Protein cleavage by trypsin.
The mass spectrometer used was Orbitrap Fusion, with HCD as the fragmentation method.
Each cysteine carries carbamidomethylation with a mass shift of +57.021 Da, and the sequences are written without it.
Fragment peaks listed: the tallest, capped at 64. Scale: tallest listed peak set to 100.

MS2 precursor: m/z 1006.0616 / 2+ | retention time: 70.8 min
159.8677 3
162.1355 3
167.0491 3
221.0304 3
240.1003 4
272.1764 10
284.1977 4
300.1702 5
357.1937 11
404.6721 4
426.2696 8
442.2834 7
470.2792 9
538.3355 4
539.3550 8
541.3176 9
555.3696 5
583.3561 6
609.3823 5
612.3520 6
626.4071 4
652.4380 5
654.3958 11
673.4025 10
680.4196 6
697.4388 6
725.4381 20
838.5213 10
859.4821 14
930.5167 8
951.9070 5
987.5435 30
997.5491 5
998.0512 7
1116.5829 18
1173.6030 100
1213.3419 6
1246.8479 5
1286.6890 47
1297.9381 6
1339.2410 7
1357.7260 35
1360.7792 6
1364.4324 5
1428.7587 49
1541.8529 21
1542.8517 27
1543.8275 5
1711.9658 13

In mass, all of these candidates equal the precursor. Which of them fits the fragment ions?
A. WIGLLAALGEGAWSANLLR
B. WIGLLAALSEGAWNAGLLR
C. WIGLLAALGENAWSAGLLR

Choice A, WIGLLAALGEGAWSANLLR. In terms of matched b and y ions, the counts are 18 for A, 13 for B and 15 for C.

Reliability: 99%
What each peak is:
272.1764  a2
284.1977  int(IGL)
300.1702  b2
357.1937  b3
442.2834  a4
470.2792  b4
555.3696  a5
583.3561  b5
626.4071  a6
654.3958  b6
673.4025  y6
697.4388  a7
725.4381  b7
838.5213  b8
859.4821  y7
930.5167  y8
987.5435  y9
997.5491  precursor-NH3^2+
998.0512  precursor-NH3^2+ isotope
1116.5829  y10
1173.6030  y11
1286.6890  y12
1357.7260  y13
1428.7587  y14
1541.8529  y15
1542.8517  y15 isotope
1711.9658  y17